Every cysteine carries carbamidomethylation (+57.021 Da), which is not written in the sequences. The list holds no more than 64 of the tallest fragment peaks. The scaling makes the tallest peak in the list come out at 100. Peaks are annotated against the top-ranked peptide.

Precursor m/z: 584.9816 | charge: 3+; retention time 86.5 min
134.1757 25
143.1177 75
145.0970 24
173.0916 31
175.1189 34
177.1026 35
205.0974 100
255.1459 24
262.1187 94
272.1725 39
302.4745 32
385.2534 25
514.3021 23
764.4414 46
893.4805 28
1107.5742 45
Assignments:
mz,ion
175.1189,y1 +R
272.1725,y2 +P
385.2534,y3 +I
514.3021,y4 +E
764.4414,y6 +HL
893.4805,y7 +E
1107.5742,y9 +DV
205.0974,b2 +FG
262.1187,b3 +G
255.1459,y2-NH3
177.1026,a2
145.0970,int(TA-CO)
173.0916,int(TA)
Best candidate: FGGLTAVDVEHLEIPR - 0.99
Chemical formula: C79H125N21O24
Backbone bonds with an ion: 9 of 15
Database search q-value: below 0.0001

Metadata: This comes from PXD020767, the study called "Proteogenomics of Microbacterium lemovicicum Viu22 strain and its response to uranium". The sample under study is from Microbacterium sp. LEw-1055. Conditions of this sample: strain: Viu22. The digest was prepared with trypsin. Data acquired on Q Exactive HF.